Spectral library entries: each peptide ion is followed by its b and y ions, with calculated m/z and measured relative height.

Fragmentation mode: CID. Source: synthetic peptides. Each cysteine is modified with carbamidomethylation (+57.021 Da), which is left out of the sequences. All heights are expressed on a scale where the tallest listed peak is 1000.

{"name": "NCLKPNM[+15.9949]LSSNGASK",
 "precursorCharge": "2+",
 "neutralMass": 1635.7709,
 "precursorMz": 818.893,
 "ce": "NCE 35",
 "mass": [275.081, 388.165, 561.266, 563.278, 625.314, 650.310, 666.805, 681.856, 727.356, 745.840, 761.871, 763.394, 910.430, 987.475, 1024.473, 1074.507, 1121.526, 1161.539, 1249.620, 1275.582, 1362.705, 1403.641, 1490.673],
 "y": [106, 258, 30, 45, 91, 91, 15, 106, 15, 15, 91, 45, 15, 45, 15, 30, 1000, 15, 136, 30, 45, 61, 15],
 "assignment": ["b2", "b3", "y11++", "y6", "y12++", "y7", "b12++", "y13++", "b6", "b14++", "y14++", "y8", "y9", "b8", "y10", "b9", "y11", "b10", "y12", "b11", "y13", "b13", "b14"]}

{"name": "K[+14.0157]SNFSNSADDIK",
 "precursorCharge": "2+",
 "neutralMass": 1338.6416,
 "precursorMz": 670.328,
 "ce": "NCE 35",
 "mass": [260.197, 375.224, 381.685, 490.251, 491.261, 540.733, 561.288, 578.293, 648.320, 692.336, 762.363, 779.368, 849.395, 850.405, 965.432, 996.463, 1080.459, 1110.506, 1193.543, 1197.538],
 "y": [270, 90, 10, 20, 30, 30, 20, 20, 20, 30, 20, 30, 50, 50, 240, 20, 1000, 30, 230, 50],
 "assignment": ["y2", "y3", "y7++", "y4", "b4", "b10++", "y5", "b5", "y6", "b6", "y7", "b7", "y8", "b8", "b9", "y9", "b10", "y10", "b11", "y11"]}

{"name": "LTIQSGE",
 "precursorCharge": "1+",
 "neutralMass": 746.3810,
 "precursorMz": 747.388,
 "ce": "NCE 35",
 "mass": [215.139, 292.114, 328.223, 420.173, 456.282, 533.257, 543.314, 600.335, 634.304],
 "y": [50, 30, 50, 740, 1000, 780, 790, 670, 140],
 "assignment": ["b2", "y3", "b3", "y4", "b4", "y5", "b5", "b6", "y6"]}

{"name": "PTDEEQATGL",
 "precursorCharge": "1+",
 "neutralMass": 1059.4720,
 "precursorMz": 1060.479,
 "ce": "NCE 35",
 "mass": [314.135, 443.177, 489.267, 572.220, 618.309, 700.278, 747.352, 771.316, 862.379, 872.363, 929.385, 963.427],
 "y": [72, 253, 60, 410, 48, 566, 24, 988, 24, 1000, 434, 12],
 "assignment": ["b3", "b4", "y5", "b5", "y6", "b6", "y7", "b7", "y8", "b8", "b9", "y9"]}

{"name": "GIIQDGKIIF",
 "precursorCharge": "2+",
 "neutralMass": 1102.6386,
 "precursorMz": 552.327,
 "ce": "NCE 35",
 "mass": [166.086, 279.170, 284.197, 392.254, 412.255, 413.245, 467.274, 469.787, 520.349, 523.816, 527.282, 577.371, 692.398, 712.399, 820.456, 825.483, 933.540, 938.567],
 "y": [110, 120, 30, 30, 30, 230, 190, 1000, 50, 140, 160, 60, 40, 60, 70, 490, 30, 640],
 "assignment": ["y1", "y2", "b3", "y3", "b4", "b8++", "y8++", "b9++", "y4", "y9++", "b5", "y5", "y6", "b7", "y7", "b8", "y8", "b9"]}

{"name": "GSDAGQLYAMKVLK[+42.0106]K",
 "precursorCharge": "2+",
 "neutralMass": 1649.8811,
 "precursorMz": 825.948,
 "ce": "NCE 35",
 "mass": [260.088, 317.218, 331.125, 388.146, 430.302, 511.807, 516.205, 529.371, 568.349, 611.300, 629.289, 632.378, 657.466, 660.889, 667.842, 696.408, 752.895, 753.921, 788.506, 792.352, 797.437, 859.543, 863.389, 994.430, 1022.607, 1122.525, 1135.691, 1221.593, 1263.749, 1320.771, 1334.677, 1391.808, 1504.783],
 "y": [20, 200, 40, 30, 140, 60, 70, 220, 10, 110, 120, 80, 220, 170, 20, 1000, 110, 170, 310, 100, 130, 530, 80, 100, 920, 70, 480, 230, 80, 120, 240, 20, 160],
 "assignment": ["b3", "y2", "b4", "b5", "y3", "y8++", "b6", "y4", "y9++", "b12++", "b7", "y10++", "y5", "y11++", "b13++", "y12++", "b14++", "y13++", "y6", "b8", "y14++", "y7", "b9", "b10", "y8", "b11", "y9", "b12", "y10", "y11", "b13", "y12", "b14"]}

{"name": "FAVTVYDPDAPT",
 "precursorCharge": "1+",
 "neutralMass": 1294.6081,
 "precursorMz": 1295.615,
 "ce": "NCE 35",
 "mass": [500.235, 518.297, 615.262, 681.361, 778.325, 796.388, 877.394, 978.441, 1008.467, 1077.510, 1079.504, 1148.547, 1176.557],
 "y": [140, 50, 90, 20, 130, 210, 20, 60, 90, 30, 1000, 10, 100],
 "assignment": ["y5", "b5", "y6", "b6", "y7", "b7", "y8", "y9", "b9", "y10", "b10", "y11", "b11"]}

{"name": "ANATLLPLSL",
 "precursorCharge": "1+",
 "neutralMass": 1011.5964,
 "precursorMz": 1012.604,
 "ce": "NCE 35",
 "mass": [429.271, 471.256, 542.355, 584.340, 655.439, 681.393, 756.487, 794.477, 827.524, 881.509],
 "y": [1000, 70, 510, 820, 70, 70, 50, 270, 60, 630],
 "assignment": ["y4", "b5", "y5", "b6", "y6", "b7", "y7", "b8", "y8", "b9"]}